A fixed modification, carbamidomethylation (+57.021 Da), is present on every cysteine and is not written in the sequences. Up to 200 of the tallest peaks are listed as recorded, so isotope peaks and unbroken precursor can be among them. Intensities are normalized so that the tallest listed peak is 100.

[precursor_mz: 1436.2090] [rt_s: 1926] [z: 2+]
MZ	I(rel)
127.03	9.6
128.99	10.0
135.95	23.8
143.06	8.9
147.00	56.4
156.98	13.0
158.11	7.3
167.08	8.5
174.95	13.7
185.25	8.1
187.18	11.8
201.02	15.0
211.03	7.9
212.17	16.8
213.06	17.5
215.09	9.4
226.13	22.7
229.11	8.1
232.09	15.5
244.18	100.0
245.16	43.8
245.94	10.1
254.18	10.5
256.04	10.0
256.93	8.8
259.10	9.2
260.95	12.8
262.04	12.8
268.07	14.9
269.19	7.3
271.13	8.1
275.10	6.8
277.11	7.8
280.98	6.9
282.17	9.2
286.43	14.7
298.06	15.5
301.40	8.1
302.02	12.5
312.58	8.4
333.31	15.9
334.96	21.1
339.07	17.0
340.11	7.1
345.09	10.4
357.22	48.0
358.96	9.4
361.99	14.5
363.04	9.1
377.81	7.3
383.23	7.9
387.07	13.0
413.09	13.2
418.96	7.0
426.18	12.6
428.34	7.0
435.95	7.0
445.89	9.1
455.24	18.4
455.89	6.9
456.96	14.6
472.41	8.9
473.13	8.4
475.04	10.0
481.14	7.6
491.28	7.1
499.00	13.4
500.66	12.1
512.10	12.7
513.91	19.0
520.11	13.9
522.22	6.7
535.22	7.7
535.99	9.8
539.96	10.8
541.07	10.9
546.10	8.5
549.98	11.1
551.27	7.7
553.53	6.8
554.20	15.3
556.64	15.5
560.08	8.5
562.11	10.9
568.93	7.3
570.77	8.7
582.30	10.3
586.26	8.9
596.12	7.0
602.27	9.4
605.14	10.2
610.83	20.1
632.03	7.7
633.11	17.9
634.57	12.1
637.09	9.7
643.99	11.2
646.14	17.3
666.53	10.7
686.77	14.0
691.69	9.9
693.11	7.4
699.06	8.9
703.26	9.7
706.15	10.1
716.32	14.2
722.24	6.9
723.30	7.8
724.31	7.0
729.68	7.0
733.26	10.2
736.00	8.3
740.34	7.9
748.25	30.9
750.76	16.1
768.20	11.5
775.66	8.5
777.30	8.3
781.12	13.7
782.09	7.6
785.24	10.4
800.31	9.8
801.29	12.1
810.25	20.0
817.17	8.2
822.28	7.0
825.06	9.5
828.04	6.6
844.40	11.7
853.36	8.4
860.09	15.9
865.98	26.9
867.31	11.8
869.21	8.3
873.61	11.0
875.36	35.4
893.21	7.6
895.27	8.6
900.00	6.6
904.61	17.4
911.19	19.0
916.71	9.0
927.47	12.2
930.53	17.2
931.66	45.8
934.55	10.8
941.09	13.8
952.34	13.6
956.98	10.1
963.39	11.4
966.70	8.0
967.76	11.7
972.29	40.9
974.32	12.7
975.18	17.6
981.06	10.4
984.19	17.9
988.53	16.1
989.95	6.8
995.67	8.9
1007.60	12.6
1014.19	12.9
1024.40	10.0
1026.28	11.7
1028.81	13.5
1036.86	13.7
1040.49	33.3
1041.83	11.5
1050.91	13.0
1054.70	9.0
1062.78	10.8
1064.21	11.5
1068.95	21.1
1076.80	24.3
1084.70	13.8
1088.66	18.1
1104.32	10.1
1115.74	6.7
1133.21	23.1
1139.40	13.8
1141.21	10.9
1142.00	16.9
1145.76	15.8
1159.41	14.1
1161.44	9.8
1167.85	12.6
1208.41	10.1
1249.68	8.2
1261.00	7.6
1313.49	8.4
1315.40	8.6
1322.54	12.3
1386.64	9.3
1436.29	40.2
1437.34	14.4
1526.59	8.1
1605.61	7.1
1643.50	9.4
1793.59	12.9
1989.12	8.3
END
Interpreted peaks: 147.00 y1 +K; 244.18 y2 +P; 357.22 y3 +L; 633.11 y5 +IY; 748.25 y6 +D; 911.19 y7 +Y; 1139.40 y9 +EV; 213.06 b2 +VI; 777.30 b8; 931.66 b18++; 128.99 y1-H2O; 226.13 y2-H2O; 339.07 y3-H2O; 893.21 y7-H2O; 1104.32 a11; 520.11 b5 or y4; 135.95 imm(Y)
Peptide call: VIYGSAEGFHAVDLDSAEVYDIYLPK (high)
Calculated mass: 2870.4014 Da | Precursor error: +0.7 ppm | Share of listed intensity explained: 18% | Bond coverage: 10 of 25 | Protein match: non-specific serine/threonine protein kinase (msn, Q9W002) | Species: Drosophila melanogaster | Residues whose order the peaks leave open: V1-I2, Y3-G8, F9-A17, I22-Y23

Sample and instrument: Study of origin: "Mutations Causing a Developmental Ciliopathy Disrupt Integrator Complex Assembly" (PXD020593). Organisms in this study: Drosophila melanogaster and Homo sapiens. Experimental condition: strain: S2. Digested with trypsin. What were the spectra measured on? Orbitrap Fusion. Fragments were measured at unit resolution, so match them within 0.5 m/z.